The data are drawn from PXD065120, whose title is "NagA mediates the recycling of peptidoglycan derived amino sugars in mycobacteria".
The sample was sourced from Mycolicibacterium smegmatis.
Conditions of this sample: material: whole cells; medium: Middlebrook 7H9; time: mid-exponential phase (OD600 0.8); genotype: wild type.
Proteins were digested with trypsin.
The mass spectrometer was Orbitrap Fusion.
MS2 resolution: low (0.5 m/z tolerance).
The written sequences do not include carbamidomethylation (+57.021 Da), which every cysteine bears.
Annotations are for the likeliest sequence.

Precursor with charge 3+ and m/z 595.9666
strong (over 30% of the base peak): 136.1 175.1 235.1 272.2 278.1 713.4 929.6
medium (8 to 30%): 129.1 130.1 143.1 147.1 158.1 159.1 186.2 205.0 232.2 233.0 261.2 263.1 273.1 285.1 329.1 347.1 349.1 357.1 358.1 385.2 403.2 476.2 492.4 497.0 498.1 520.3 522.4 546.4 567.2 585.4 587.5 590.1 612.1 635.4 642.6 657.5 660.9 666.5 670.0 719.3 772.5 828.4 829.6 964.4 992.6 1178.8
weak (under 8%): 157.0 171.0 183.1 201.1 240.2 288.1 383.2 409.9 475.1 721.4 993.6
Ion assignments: y1 +R = 175.1, y2 +P = 272.2, y3 +I = 385.2, y4 +H = 522.4, y5 +L = 635.4, y6 +H = 772.5, y7 +G = 829.6, y8 +Y = 992.6, y8²⁺ = 497.0, y9²⁺ +V = 546.4, y11²⁺ +CS = 670.0, y12²⁺ +V = 719.3, b2 +YN = 278.1, b3 +A = 349.1, y1-H2O = 157.0, y1-NH3 = 158.1, y11-H2O²⁺ = 660.9, immonium Y = 136.1, y8 isotope = 993.6
Match: YNAVCSVYGHLHIPR
How sure: 0.99
Molecular formula: C80H120N24O21S
Monoisotopic mass: 1784.8781 Da
Bonds covered: 12 of 14
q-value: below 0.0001
Measured neutral mass: 1784.878 Da